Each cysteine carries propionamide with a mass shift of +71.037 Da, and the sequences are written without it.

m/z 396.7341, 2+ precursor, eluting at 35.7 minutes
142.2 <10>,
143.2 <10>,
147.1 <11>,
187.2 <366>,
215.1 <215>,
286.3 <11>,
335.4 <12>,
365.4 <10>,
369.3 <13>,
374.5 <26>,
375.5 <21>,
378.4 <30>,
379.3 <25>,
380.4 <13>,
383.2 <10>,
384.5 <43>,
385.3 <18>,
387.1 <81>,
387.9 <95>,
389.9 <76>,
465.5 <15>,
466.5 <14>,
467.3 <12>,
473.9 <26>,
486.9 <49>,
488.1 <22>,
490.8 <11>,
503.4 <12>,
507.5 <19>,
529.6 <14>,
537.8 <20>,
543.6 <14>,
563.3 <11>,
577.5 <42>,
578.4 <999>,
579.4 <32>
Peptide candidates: {"TIANFVK": "70%"}
Observed mass: 791.454 Da
Peak annotations:
187.2 → a2
215.1 → b2
387.9 → prec-H2O^2
578.4 → y5
579.4 → y5 M+1

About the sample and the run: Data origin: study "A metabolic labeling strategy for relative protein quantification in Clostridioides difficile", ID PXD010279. The sample originates from Clostridioides difficile 630. Experimental condition: strain: 630Δerm; material: cells; extract: cytosolic protein fraction; medium: brain heart infusion (BHI) complex medium; time: late exponential phase; internal standard: 15N-labelled cells grown on 15N-CDCM. Peptides were generated by digestion with trypsin. Precursors were fragmented using CID; instrument: LTQ Orbitrap Velos. Fragment tolerance: 0.5 m/z.